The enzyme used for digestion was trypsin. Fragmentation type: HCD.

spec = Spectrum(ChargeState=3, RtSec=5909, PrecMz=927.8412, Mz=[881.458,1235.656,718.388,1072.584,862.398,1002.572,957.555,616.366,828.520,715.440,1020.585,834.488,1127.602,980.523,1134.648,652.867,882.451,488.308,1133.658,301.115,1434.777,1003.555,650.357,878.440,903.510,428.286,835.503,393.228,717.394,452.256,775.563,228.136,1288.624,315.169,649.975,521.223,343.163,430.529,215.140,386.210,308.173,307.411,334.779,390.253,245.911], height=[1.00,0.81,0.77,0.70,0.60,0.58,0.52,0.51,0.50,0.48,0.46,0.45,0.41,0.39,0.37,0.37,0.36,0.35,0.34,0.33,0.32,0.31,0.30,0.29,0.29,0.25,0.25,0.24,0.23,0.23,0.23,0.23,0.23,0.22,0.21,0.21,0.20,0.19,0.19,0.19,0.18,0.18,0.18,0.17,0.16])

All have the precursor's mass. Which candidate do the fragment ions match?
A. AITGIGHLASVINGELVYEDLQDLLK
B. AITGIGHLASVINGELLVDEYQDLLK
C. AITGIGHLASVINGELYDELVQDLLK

C

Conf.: 99%
Fragment annotation:
881.458  y15^2
1235.656  y10
1072.584  y9
1002.572  b11-H2O
957.555  y8
616.366  y5
828.520  y7
715.440  y6
1020.585  b11
834.488  b9
652.867  b14^2
488.308  y4
1133.658  b12
301.115  internal-NGE
650.357  b7
903.510  b10-H2O
717.394  b15^2
452.256  b10-H2O^2
228.136  internal-IN
521.223  internal-ELYD
343.163  internal-VQD
215.140  internal-IT
308.173  internal-IGH